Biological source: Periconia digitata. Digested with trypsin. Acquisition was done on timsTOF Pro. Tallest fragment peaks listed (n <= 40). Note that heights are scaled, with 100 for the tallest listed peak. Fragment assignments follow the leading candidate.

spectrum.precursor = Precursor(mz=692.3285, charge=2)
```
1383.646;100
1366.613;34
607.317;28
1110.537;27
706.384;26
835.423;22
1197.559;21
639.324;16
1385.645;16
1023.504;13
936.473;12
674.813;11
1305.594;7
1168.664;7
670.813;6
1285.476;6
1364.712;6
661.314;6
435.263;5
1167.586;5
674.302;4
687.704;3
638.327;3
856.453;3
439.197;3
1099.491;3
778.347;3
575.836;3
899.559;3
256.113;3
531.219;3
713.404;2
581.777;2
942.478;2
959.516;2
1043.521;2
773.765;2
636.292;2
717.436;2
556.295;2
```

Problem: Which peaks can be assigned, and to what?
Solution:
y5	607.32
y6 +V	706.38
y7 +E	835.42
y8 +T	936.47
y9 +S	1023.50
y10 +S	1110.54
y11 +S	1197.56
b5-18	531.22
precursor	1383.65

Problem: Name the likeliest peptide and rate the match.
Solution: WSSSTEVGDFIR, probability 99%

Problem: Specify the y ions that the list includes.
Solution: y5, y6, y7, y8, y9, y10 and y11.